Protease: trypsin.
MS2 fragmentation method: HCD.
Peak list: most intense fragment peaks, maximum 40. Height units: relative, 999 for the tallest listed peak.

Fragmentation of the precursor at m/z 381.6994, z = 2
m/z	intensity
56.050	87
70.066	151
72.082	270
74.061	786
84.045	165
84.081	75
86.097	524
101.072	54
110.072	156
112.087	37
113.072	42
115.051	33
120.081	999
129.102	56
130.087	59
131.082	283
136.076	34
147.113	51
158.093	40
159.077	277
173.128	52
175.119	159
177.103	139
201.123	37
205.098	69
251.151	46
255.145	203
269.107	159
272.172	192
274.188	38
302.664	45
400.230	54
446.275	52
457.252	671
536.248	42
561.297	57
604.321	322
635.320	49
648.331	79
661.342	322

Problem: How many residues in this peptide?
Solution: 7 amino acid residues.

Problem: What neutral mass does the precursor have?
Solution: Multiplying (m/z − 1.00728) by 2 gives a neutral mass of 761.384 Da.

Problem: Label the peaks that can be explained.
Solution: y1 +R (175.119), y2 +P (272.172), y3 +Q (400.230), y4 +G (457.252), y5 +F (604.321), y5++ (302.664), y6 +G (661.342), b2 +TG (159.077), y1-NH3 (158.093), y2-NH3 (255.145), a1 (74.061), a2 (131.082), int GF-CO (177.103), int GF (205.098), P immonium (70.066), Q-NH3 immonium (84.045), Q immonium (101.072), R-NH3 immonium (112.087), F immonium (120.081)

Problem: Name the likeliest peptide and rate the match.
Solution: TGFGQPR, firm, 99%

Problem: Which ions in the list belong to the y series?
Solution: y1, y2, y3, y4, y5 and y6.

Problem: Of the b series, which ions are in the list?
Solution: b2.